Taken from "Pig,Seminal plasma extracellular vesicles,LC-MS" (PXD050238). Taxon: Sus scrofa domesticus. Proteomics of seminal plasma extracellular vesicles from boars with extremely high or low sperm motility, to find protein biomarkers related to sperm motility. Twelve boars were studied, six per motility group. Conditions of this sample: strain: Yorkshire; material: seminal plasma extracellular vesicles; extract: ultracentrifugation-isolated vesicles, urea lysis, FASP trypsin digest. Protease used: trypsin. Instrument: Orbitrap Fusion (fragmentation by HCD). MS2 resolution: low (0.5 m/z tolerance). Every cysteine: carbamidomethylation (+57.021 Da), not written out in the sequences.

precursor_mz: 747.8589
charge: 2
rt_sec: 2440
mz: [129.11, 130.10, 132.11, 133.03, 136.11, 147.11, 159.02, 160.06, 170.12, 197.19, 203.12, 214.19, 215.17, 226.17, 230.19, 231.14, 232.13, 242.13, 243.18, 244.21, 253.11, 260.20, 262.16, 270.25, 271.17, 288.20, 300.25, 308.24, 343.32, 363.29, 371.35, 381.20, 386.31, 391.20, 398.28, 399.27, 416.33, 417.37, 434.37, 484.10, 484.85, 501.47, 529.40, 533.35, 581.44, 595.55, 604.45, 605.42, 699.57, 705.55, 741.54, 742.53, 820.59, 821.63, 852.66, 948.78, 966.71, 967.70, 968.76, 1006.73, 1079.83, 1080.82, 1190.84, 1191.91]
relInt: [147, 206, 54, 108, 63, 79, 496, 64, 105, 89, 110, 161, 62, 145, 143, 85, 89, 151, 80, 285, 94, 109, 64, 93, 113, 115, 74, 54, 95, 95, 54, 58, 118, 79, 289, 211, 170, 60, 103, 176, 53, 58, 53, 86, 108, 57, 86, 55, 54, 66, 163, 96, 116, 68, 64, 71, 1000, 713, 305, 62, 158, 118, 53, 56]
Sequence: WTQLPQCFATDK
Est. probability: 0.99
PTMs: only the fixed ones; Calculated mass: 1493.6973 Da; Intensity explained: 53%; Bond coverage: 9 of 11; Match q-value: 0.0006; Precursor neutral mass: 1493.703 Da; Order not fixed by the main ion series: W1-T2, P5-Q6
Annotation: 147.11: y1 | 262.16: y2 | 363.29: y3 | 434.37: y4 | 581.44: y5 | 741.54: y6 | 371.35: y6^2 | 966.71: y8 | 484.10: y8^2 | 1079.83: y9 | 604.45: y10^2 | 288.20: b2 | 416.33: b3 | 529.40: b4 | 129.11: y1-18 | 244.21: y2-18 | 852.66: y7-17 | 948.78: y8-18 | 1190.84: y10-17 | 595.55: y10-18^2 | 270.25: b2-18 | 398.28: b3-18 | 260.20: a2 | 501.47: a4 | 742.53: y6 iso1 | 967.70: y8 iso1 | 1080.82: y9 iso1